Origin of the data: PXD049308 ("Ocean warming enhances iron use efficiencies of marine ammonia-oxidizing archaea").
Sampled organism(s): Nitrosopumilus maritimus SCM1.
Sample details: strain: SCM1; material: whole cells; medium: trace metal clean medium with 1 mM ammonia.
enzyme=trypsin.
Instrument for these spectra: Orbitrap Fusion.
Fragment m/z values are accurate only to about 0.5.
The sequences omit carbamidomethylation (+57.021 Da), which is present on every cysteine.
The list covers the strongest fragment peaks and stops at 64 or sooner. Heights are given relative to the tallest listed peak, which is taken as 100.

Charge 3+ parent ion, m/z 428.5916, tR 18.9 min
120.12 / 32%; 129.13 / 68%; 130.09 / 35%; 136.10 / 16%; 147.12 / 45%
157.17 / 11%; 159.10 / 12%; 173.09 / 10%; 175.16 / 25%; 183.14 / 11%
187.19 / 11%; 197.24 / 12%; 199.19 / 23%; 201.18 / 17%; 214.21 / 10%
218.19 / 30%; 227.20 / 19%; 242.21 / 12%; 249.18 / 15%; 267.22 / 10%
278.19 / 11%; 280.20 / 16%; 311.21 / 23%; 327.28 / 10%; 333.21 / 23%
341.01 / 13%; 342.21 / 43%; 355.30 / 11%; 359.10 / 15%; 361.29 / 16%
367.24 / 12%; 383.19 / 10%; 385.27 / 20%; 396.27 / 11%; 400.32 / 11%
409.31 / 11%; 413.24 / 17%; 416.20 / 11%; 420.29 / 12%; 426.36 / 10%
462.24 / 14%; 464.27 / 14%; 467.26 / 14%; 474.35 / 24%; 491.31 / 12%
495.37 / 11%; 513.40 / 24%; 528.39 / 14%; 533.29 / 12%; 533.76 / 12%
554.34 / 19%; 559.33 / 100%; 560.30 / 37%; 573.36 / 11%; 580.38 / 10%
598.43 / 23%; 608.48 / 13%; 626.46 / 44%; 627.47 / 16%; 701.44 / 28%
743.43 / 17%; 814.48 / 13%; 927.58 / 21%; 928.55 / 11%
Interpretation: KIIASLVPEDAK [near certain]
Modified residues: none
Theoretical neutral mass: 1282.7497 Da
From protein: Transcription termination factor FttA (fttA, A9A2U6)
Position in protein: 86-97
Precursor neutral mass: 1282.753 Da
Explained peaks: y(1)-H2O (129.13), y(1) (147.12), y(2)-NH3 (201.18), y(2) (218.19), b(2) (242.21), y(5)++ (280.20), a(3) (327.28), y(3) (333.21), b(3) (355.30), b(4)-NH3 (409.31), b(4) (426.36), y(4) (462.24), b(5)-H2O (495.37), b(5) (513.40), b(10)++ (533.76), y(5) (559.33), y(5) iso1 (560.30), b(6)-H2O (608.48), b(6) (626.46), b(6) iso1 (627.47)